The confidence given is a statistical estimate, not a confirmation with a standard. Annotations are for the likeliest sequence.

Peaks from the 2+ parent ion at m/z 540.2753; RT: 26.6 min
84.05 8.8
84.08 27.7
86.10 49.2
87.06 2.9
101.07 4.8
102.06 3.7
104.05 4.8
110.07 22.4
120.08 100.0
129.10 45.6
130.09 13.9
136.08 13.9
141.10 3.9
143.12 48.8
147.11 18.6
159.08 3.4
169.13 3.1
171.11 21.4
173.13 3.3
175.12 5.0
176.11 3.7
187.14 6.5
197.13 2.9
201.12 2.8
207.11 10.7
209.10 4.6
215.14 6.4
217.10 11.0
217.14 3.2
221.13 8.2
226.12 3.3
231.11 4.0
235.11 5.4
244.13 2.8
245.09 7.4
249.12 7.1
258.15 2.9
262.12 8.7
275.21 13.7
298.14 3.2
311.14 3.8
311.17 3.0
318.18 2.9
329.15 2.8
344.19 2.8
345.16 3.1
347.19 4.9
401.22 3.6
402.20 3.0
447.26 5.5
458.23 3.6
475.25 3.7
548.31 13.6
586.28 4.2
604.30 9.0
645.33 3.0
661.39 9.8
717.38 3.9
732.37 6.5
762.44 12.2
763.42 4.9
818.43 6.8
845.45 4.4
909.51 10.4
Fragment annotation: y1+ = 147.11; y3+ = 347.19; y4+ = 475.25; y5+ = 604.30; y6+ = 717.38; y7+ = 818.43; b2+ = 262.12; y1-H2O+ = 129.10; y1-NH3+ = 130.09; y2-H2O+ = 258.15; y4-NH3+ = 458.23; y5-H2O+ = 586.28; b2-NH3+ = 245.09; b3-H2O+ = 345.16; int. EQA-H2O = 311.14; int. EQA = 329.15; imm. E-H2O = 84.05; imm. K-NH3 = 84.08; imm. L/I = 86.10; imm. N = 87.06; imm. Q = 101.07; imm. E = 102.06; imm. F = 120.08
Ranked matches:
1. FNTIEQAEK (0.99)
Molecular formula: C47H74N12O17
Theoretical neutral mass: 1078.5295 Da
Mass error: +6.1 ppm
Bond coverage: 6 of 8
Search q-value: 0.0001
Protein match: Uncharacterized protein (KsCSTR_43400, Q1PX43)
Protein positions: 51-59
Taxon: Kuenenia stuttgartiensis
Likely also present: AVFTITGDKK, charge 2, m/z 540.31; its peaks: b2+ = 171.11; y2+ = 275.21; b3+ = 318.18; y4+ = 447.26; y5+ = 548.31; y6+ = 661.39; y7+ = 762.44; y8+ = 909.51

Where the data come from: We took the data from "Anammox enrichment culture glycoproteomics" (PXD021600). Organisms in this study: Candidatus Kuenenia stuttgartensis and Candidatus Brocadia sapporoensis. The sample: material: enrichment culture biomass. Protein cleavage by trypsin. The instrument in this experiment was Q Exactive; ions were fragmented by HCD.